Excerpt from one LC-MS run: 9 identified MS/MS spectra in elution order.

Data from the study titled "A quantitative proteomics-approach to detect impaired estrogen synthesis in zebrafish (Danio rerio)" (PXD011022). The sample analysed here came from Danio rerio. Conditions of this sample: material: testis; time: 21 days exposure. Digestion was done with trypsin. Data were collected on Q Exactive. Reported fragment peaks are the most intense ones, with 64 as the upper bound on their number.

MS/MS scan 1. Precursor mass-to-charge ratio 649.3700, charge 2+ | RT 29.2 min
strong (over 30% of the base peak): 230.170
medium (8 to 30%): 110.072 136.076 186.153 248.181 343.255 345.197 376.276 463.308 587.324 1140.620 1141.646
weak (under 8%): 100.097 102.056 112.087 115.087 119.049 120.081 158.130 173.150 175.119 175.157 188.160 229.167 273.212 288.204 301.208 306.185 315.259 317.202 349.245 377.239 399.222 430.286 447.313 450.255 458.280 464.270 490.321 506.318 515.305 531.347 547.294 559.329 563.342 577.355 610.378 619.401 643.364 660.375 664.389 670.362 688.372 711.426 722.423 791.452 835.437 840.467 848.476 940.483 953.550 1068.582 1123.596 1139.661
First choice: [+229.1629]-DLETFSK[+229.1629] (0.99)
Calculated monoisotopic mass: 1296.7331 Da
Error: -5.9 ppm
Intensity explained: 51%
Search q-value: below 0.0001
From protein: Protein disulfide-isomerase A2 isoform X1 (pdia2, A0AC58HIL2)
Precursor neutral mass: 1296.725 Da
Order not shown by the fragments: none
Peak identities:
- imm(E), 102.056
- imm(F), 120.081
- tag ion, 230.170
- a_1, 317.202
- b_1, 345.197
- y_1, 376.276
- a_2, 430.286
- b_2, 458.280
- y_2, 463.308
- a_3, 559.329
- b_3, 587.324
- y_3, 610.378
- a_4, 660.375
- b_4-H2O, 670.362
- b_4, 688.372
- y_4, 711.426
- b_5, 835.437
- y_5, 840.467
- y_6, 953.550

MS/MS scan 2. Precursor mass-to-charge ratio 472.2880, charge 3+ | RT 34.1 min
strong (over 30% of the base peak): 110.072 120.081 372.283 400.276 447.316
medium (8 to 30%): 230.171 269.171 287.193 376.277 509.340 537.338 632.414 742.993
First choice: [+229.1629]-GLHFGNLAK[+229.1629] (0.99)
Calculated monoisotopic mass: 1413.8498 Da
Error: -5.4 ppm
Intensity explained: 95%
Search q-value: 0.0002
From protein: Cytochrome b-c1 complex subunit 8 (uqcrq, F1QEJ5)
Precursor neutral mass: 1413.842 Da
Order not shown by the fragments: F4-L7
Peak identities:
- imm(H), 110.072
- imm(F), 120.081
- tag ion, 230.171
- b_3++, 269.171
- b_1, 287.193
- a_2, 372.283
- y_1, 376.277
- b_2, 400.276
- y_2, 447.316
- a_3, 509.340
- b_3, 537.338

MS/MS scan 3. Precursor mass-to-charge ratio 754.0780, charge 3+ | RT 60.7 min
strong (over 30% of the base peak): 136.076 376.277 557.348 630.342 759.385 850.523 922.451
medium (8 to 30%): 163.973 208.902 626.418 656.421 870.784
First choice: [+229.1629]-QGTNEYIQQLETHIK[+229.1629] (0.90)
Calculated monoisotopic mass: 2259.2265 Da
Error: -6.3 ppm
Intensity explained: 69%
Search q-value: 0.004
From protein: Enhancer of mRNA-decapping protein 4 (edc4, Q1LUT1)
Precursor neutral mass: 2259.212 Da
Order not shown by the fragments: Q1-N4, I7-T12, H13-I14
Peak identities:
- imm(Y), 136.076
- y_1, 376.277
- y_3, 626.418
- b_4, 630.342
- b_5, 759.385
- b_6, 922.451

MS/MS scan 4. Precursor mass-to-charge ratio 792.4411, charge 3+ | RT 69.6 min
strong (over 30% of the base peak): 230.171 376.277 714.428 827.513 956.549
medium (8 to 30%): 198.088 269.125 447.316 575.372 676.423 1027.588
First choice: [+229.1629]-ELLELEAQSAAVESTGAAK[+229.1629] (0.90)
Calculated monoisotopic mass: 2374.2997 Da
Error: +0.7 ppm
Intensity explained: 90%
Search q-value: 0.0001
From protein: Major vault protein (mvp, Q6P3L0)
Precursor neutral mass: 2374.301 Da
Order not shown by the fragments: E1-E4, Q8-S14, G16-A17
Peak identities:
- tag ion, 230.171
- y_1, 376.277
- y_2, 447.316
- y_4, 575.372
- y_5, 676.423
- b_4, 714.428
- b_5, 827.513
- b_6, 956.549
- b_7, 1027.588

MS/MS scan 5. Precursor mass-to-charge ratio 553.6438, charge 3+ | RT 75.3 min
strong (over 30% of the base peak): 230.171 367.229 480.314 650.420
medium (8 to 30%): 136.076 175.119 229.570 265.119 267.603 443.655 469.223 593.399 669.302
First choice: [+229.1629]-HILGLNIAEYMR (0.99)
Calculated monoisotopic mass: 1657.9177 Da
Error: -4.9 ppm
Intensity explained: 88%
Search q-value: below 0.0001
From protein: Large ribosomal subunit protein uL18 (rpl5b, Q6IQB1)
Precursor neutral mass: 1657.910 Da
Order not shown by the fragments: L5-I7, A8-E9, Y10-M11
Peak identities:
- imm(Y), 136.076
- y_1, 175.119
- tag ion, 230.171
- b_1, 367.229
- y_3, 469.223
- b_2, 480.314
- b_3, 593.399
- b_4, 650.420
- y_5, 669.302

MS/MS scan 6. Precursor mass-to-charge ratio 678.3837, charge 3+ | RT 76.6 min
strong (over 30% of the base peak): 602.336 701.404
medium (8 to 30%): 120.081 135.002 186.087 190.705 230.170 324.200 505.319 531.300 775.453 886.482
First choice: [+229.1629]-AETAVGQLLDTTVEK[+229.1629] (0.90)
Calculated monoisotopic mass: 2032.1458 Da
Error: -8.1 ppm
Intensity explained: 76%
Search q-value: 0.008
From protein: Cohesin subunit SA-3 isoform X1 (stag3, A0AC58H952)
Precursor neutral mass: 2032.129 Da
Order not shown by the fragments: A1-T3, G6-Q7, L8-V13, E14-K15
Peak identities:
- internal GQ, 186.087
- tag ion, 230.170
- y_2, 505.319
- b_3, 531.300
- b_4, 602.336
- b_5, 701.404
- b_7, 886.482

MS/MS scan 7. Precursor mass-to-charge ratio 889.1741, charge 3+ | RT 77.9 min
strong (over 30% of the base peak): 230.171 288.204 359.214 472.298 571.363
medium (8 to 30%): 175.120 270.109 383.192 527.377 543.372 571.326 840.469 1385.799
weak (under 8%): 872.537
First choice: [+229.1629]-EIVPGDIVEVSVGDK[+229.1629]VPADIR (0.90)
Calculated monoisotopic mass: 2664.5104 Da
Error: -3.7 ppm
Intensity explained: 96%
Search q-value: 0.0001
Precursor neutral mass: 2664.500 Da
Order not shown by the fragments: P4-D6, I7-V10, S11-V16, P17-D19
Peak identities:
- y_1, 175.120
- tag ion, 230.171
- internal PGD, 270.109
- y_2, 288.204
- b_1, 359.214
- internal PGDI, 383.192
- b_2, 472.298
- a_3, 543.372
- y_5, 571.326
- b_3, 571.363
- b_6, 840.469
- y_11, 1385.799

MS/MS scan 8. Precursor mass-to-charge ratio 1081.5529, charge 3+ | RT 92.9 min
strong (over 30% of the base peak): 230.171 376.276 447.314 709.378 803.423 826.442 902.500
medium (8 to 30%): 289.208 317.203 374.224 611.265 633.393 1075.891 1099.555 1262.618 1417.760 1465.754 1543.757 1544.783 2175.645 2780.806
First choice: [+229.1629]-SGPFGQVFRPDNFVFGQSGAGNNWAK[+229.1629] (0.90)
Calculated monoisotopic mass: 3241.6463 Da
Error: -2.9 ppm
Intensity explained: 76%
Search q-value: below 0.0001
Precursor neutral mass: 3241.637 Da
Order not shown by the fragments: P3-Q6, F8-D11, N12-V14, F15-N23
Peak identities:
- tag ion, 230.171
- a_1, 289.208
- b_1, 317.203
- b_2, 374.224
- y_1, 376.276
- y_2, 447.314
- y_3, 633.393
- b_11++, 709.378
- b_6, 803.423
- b_7, 902.500
- precursor-NH3+++, 1075.891
- b_11, 1417.760
- y_12, 1465.754

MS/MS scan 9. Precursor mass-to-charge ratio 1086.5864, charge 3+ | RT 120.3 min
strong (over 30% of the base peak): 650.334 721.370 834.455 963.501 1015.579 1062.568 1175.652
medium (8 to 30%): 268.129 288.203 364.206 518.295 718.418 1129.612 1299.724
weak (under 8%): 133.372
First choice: [+229.1629]-AYADALEVIPSTLAENAGLNPISTVTELR (0.90)
Calculated monoisotopic mass: 3256.7394 Da
Error: -0.6 ppm
Intensity explained: 94%
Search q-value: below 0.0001
From protein: T-complex protein 1 subunit delta (cct4, Q6PH46)
Precursor neutral mass: 3256.737 Da
Order not shown by the fragments: A1-D4, P10-A17, G18-L19, P21-S23, T24-V25, T26-E27, L28-R29
Peak identities:
- y_2, 288.203
- y_4, 518.295
- b_4, 650.334
- y_6, 718.418
- b_5, 721.370
- b_6, 834.455
- b_7, 963.501
- y_9, 1015.579
- b_8, 1062.568
- y_10, 1129.612
- b_9, 1175.652
- y_12, 1299.724